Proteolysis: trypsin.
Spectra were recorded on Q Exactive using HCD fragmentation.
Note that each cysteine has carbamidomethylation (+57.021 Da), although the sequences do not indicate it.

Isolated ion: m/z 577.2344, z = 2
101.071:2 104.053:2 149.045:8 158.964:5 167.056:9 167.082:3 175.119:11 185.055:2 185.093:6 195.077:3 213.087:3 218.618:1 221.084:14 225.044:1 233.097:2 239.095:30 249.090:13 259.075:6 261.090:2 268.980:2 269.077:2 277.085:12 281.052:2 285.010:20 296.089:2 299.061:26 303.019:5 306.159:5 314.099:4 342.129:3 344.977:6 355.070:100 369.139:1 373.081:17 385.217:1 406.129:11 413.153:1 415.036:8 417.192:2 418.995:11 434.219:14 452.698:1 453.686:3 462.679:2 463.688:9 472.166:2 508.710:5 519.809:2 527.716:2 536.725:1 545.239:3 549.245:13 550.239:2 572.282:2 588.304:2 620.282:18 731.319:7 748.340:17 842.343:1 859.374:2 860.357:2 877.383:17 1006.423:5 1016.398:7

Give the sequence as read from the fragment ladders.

Precursor (2+) at m/z 577.2344: neutral mass 1152.454 Da.

The y ladder begins at 19.018 (water plus a proton) and is read from the C-terminus:
y1 175.119: +156.101 = R
y2 306.159: +131.040 = M
y3 434.219: +128.060 = Q
y4 549.245: +115.026 = D
y5 620.282: +71.037 = A
y6 748.340: +128.058 = Q
y7 877.383: +129.043 = E
y8 1006.423: +129.040 = E
Step from the last y ion to MH+: 147.04 = M(+15.99)

With a proton (1.007) as the starting point, the b ladder from the N-terminus reads:
b2 277.085: +276.078 = a gap that may be E + M(+15.99) (this step gives no order)
b3 406.129: +129.044 = E

The matching sequence is M(+15.99)EEQADQMR, which has a calculated mass of 1152.454 Da.

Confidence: 0.99
Explained peaks: 101.071 immonium Q, 104.053 immonium M, 175.119 y1, 213.087 b2-CH4SO, 249.090 a2, 259.075 b2-H2O, 277.085 b2, 306.159 y2, 342.129 b3-CH4SO, 406.129 b3, 417.192 y3-NH3, 434.219 y3, 545.239 p-CH4SO^2, 549.245 y4, 620.282 y5, 731.319 y6-NH3, 748.340 y6, 859.374 y7-H2O, 860.357 y7-NH3, 877.383 y7, 1006.423 y8